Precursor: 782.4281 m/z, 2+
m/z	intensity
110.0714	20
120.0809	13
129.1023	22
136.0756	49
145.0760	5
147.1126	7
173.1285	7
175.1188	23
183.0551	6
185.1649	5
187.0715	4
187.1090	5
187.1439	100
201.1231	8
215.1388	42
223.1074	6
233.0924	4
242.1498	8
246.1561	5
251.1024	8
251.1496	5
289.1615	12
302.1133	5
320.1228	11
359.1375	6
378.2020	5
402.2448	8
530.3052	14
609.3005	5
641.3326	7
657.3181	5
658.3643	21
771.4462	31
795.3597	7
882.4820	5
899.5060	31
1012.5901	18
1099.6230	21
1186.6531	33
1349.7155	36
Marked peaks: y1 +R (175.1188); y2 +N (289.1615); y3 +L (402.2448); y4 +Q (530.3052); y5 +Q (658.3643); y6 +L (771.4462); y7 +Q (899.5060); y8 +L (1012.5901); y9 +S (1099.6230); y10 +S (1186.6531); y11 +Y (1349.7155); b2 +TI (215.1388); b3 +Y (378.2020); y5-NH3 (641.3326); y7-NH3 (882.4820); a2 (187.1439); int SL-CO (173.1285); int SL (201.1231); int YS-CO (223.1074); int YS-H2O (233.0924); int LQ (242.1498); int YS (251.1024); immonium Y (136.0756)
Possible sequences:
  TIYSSLQLQQLNR	99%
Modifications: none | Chemical formula: C68H114N20O22 | Cleavages seen: 11 of 12 | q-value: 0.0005 | Measured neutral mass: 1562.842 Da | Order not fixed by the main ion series: T1-I2

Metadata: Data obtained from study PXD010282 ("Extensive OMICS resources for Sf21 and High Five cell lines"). The study's record names Spodoptera frugiperda and Trichoplusia ni. Recorded for this sample: strain: Sf21; material: cells; extract: tryptic peptides, high pH reversed-phase prefractionated; method: MaxQuant Andromeda peak list, HCD FTMS. The proteins underwent trypsin digestion. Fragment m/z values are singly charged equivalents where a charge could be assigned, and as recorded otherwise.